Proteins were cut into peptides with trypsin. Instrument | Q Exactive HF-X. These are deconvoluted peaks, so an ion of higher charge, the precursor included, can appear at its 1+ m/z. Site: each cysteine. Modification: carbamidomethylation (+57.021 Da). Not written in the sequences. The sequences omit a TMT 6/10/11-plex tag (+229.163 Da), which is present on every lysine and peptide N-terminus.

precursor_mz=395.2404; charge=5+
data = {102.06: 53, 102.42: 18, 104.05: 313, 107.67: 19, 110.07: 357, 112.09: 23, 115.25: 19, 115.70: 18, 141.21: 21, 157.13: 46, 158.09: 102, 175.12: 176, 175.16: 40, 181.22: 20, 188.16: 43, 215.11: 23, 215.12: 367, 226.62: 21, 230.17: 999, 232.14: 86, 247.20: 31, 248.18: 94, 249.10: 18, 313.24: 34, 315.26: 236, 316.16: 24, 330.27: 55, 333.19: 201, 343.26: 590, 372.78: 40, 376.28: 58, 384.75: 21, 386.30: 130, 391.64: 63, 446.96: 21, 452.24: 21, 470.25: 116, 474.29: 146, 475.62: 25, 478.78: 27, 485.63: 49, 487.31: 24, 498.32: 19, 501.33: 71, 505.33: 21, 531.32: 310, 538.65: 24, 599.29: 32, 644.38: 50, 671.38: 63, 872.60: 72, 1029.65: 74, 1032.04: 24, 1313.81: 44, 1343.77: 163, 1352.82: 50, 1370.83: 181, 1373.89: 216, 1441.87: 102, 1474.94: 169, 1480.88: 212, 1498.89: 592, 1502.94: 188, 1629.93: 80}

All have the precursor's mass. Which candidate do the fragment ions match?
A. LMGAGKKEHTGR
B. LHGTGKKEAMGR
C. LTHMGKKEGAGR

It's A: LMGAGKKEHTGR.

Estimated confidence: 0.99
Labelled peaks:
  102.06 imm. E
  104.05 imm. M
  110.07 imm. H
  112.09 imm. R-NH3
  158.09 y1-NH3+
  175.12 y1+
  215.11 y2-NH3+
  226.62 y4-H2O++
  230.17 intact tag
  232.14 y2+
  315.26 a1+
  316.16 y3-NH3+
  333.19 y3+
  343.26 b1+
  391.64 precursor-H2O^5
  452.24 y4-H2O+
  470.25 y4+
  474.29 b2+
  478.78 y6++
  487.31 internal KE
  531.32 b3+
  599.29 y5+
  1313.81 y7+
  1352.82 y8-H2O+
  1370.83 y8+
  1373.89 b7+
  1441.87 y9+
  1474.94 a8+
  1480.88 y10-H2O+
  1498.89 y10+
  1502.94 b8+
  1629.93 y11+